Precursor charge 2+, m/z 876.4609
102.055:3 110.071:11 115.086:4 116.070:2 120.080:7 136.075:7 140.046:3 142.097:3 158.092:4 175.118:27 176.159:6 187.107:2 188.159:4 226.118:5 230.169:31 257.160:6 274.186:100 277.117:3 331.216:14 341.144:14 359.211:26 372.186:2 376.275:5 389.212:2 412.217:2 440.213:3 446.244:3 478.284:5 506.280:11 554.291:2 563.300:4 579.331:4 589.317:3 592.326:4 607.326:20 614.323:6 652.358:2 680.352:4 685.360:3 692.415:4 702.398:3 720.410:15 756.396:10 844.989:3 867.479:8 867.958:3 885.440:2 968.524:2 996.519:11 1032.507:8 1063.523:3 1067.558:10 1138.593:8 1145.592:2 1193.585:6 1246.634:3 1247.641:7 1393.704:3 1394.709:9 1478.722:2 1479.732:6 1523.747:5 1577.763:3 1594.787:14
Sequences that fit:
1. [TMT6plex]-EFTIFEAAPQDVR, probability 99%
Molecular formula: C77[13C]4H123N18[15N]O24; Precursor error: -1.2 ppm; Matched intensity: 76%; From protein: Serine/threonine-protein phosphatase (NEMVEDRAFT_v1g177129, A7RFC7); Position in protein: 282-294; Species: Nematostella vectensis; Stretches of unproven order: P9-Q10
Peak annotations: 274.19 (y2); 230.17 (whole tag); 175.12 (y1); 359.21 (b1); 607.33 (b3); 720.41 (b4); 341.14 (internal PQD); 331.22 (a1); 506.28 (b2); 996.52 (b6); 1067.56 (b7); 756.40 (y7); 1138.59 (b8); 867.48 (b5); 1032.51 (y9); 120.08 (imm F); 614.32 (y5); 257.16 (y2-NH3); 226.12 (internal PQ); 478.28 (a2); 158.09 (y1-NH3); 579.33 (a3); 692.42 (a4); 589.32 (b3-H2O); 685.36 (y6); 1246.63 (y11); 102.06 (imm E); 702.40 (b4-H2O); 277.12 (internal FE); 440.21 (internal PQDV); 1393.70 (y12); 885.44 (y8); 1145.59 (y10); 968.52 (a6); 372.19 (y3-NH3); 1478.72 (b11); 389.21 (y3)

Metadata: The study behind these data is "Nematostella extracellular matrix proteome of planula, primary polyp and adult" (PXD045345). Organism of origin: Nematostella vectensis. Mesoglea decellularized with N-lauryl-sarcosinate and water washes; proteins solubilized in 1 M DTT at 90 °C, TCA precipitated, SP3 trypsin digestion, TMT10plex labelling pooled as TMT9plex, offline high pH RP fractionation, LC-MS/MS on Q Exactive. Recorded for this sample: material: decellularized mesoglea (extracellular matrix). Digestion: trypsin. Data acquired on Q Exactive.